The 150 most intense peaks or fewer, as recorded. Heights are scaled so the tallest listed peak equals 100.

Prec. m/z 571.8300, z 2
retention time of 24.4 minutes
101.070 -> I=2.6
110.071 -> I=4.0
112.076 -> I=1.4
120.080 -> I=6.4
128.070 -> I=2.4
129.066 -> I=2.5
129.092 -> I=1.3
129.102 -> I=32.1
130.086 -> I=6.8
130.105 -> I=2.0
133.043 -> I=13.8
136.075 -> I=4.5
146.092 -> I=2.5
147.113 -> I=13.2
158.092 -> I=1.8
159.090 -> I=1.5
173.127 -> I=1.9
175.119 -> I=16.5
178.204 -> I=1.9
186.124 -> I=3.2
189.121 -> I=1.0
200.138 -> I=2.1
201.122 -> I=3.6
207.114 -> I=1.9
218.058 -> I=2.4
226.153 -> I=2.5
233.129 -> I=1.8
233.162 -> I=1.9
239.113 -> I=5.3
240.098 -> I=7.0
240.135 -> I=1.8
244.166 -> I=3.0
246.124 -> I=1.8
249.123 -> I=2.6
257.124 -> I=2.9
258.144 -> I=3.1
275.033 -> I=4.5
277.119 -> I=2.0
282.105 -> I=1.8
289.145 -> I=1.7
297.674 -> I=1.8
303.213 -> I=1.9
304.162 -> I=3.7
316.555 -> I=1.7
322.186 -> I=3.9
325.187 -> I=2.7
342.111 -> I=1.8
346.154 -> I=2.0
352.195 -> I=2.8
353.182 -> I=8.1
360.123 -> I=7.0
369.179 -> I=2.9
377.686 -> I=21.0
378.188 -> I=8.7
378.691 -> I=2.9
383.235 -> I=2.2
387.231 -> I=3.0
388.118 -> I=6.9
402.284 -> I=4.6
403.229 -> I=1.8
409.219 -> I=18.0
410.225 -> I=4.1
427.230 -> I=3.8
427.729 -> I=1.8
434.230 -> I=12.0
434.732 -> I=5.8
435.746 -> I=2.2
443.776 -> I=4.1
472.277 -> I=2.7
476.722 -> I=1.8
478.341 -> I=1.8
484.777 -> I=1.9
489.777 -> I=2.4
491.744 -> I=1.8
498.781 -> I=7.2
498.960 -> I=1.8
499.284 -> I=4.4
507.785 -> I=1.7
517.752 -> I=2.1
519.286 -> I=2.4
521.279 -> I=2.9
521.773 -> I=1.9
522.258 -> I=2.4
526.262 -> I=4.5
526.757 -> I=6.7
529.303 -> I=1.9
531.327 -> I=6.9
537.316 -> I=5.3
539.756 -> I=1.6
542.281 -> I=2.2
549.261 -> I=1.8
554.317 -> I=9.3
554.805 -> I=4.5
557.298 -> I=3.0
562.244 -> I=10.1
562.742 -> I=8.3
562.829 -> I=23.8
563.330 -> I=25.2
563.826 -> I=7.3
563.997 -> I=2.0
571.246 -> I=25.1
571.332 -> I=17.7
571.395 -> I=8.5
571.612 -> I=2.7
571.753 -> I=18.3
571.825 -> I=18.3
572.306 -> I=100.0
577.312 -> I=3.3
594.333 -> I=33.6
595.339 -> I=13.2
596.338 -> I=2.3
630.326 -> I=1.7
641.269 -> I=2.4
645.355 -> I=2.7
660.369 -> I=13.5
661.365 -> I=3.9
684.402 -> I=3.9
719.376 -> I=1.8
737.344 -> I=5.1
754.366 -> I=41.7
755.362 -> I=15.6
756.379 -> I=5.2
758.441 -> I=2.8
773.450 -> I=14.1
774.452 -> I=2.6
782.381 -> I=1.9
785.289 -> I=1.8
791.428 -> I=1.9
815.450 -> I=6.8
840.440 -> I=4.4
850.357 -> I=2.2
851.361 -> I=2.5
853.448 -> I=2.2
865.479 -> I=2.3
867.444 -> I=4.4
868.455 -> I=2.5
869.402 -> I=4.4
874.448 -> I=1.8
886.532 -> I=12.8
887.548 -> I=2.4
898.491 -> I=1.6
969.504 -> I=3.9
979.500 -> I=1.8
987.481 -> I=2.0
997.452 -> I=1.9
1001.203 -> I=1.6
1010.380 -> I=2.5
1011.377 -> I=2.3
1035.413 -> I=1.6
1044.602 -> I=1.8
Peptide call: QQLLEEVRK (prob. 99%)
Formula: C49H87N15O16
Monoisotopic mass: 1141.6455 Da
Mass error: -0.1 ppm
Matched intensity: 29%
Backbone bonds with an ion: 7 of 8
Precursor neutral mass: 1141.645 Da
Residues the ladder does not order: none
Assignments:
101.070 → a1
129.102 → y1-H2O
130.086 → y1-NH3
130.105 → y1-H2O isotope
147.113 → y1
239.113 → b2-H2O
240.098 → b2-NH3
257.124 → b2
303.213 → y2
352.195 → b3-H2O
353.182 → b3-NH3
387.231 → y6^2
402.284 → y3
443.776 → y7^2
489.777 → b8-H2O^2
498.781 → b8^2
499.284 → b8^2 isotope
531.327 → y4
562.829 → prec-H2O^2
563.330 → prec-H2O^2 isotope
594.333 → b5-H2O
595.339 → b5-H2O isotope
596.338 → b5-H2O 2nd isotope
660.369 → y5
773.450 → y6
774.452 → y6 isotope
840.440 → b7
886.532 → y7

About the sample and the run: Sample details: run type: standard. The fragments were produced by HCD. The sample consists of synthetic peptides.